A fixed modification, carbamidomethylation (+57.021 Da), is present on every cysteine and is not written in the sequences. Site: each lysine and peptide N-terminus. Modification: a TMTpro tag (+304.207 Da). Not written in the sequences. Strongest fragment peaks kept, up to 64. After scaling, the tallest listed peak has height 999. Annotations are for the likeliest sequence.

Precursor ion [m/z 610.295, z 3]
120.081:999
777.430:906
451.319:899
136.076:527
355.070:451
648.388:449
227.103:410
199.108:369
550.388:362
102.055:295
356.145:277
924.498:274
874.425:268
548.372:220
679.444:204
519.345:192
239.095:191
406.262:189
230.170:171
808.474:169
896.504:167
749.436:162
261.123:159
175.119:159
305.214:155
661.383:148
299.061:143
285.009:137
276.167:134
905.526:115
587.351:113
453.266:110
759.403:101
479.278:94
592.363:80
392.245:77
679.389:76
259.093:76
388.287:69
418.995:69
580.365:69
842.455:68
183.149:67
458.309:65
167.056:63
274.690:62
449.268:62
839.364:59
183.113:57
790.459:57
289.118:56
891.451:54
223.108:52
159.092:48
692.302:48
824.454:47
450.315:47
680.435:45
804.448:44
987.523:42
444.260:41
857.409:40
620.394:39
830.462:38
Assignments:
175.119 → y1
276.167 → y2
692.302 → y5
839.364 → y6
392.245 → b1
449.268 → b2
891.451 → b6
102.055 → imm(E)
120.081 → imm(F)
159.092 → imm(W)
305.214 → cleaved tag
Match: SGPDTEVFWN(+0.98)DTR (confidence 50%)
Neutral mass: 1827.863 Da

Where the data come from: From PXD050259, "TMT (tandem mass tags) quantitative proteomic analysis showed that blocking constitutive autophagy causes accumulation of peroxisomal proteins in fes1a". The sample is from Arabidopsis thaliana. The sample: material: seedlings; medium: MS solid medium. Proteins were subjected to digestion with trypsin. Fragmentation by HCD; spectra measured on Q Exactive HF.